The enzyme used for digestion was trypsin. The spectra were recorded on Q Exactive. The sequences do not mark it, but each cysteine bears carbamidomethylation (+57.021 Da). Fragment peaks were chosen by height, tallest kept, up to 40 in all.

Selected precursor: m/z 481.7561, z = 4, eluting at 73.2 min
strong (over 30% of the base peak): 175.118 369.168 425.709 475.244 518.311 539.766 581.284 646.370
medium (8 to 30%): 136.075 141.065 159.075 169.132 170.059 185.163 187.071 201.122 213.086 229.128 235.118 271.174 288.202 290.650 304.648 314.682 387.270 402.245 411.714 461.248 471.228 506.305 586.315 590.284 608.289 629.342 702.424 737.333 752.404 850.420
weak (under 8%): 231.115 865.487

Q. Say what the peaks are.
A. 175.118: y1 +R; 288.202: y2 +L; 387.270: y3 +V; 518.311: y4 +M; 646.370: y5 +Q; 471.228: b4; 608.289: b5 +H; 304.648: b5^2; 737.333: b6 +E; 369.168: b6^2; 850.420: b7 +L; 425.709: b7^2; 475.244: b8^2 +V; 539.766: b9^2 +E; 590.284: b10^2 +T; 271.174: y2-NH3; 629.342: y5-NH3; 581.284: b10-H2O^2; 201.122: TV internal; 231.115: MV internal

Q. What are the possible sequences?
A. NREAHELVETVQMVLR, 99%

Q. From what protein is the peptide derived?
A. Putative Fimbriae Z protein (NITMOv2_3919, A0A0K2GHG9), residues 105 to 120.

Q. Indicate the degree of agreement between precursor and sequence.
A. The m/z calculates to 481.7572, so the error is -2.2 ppm.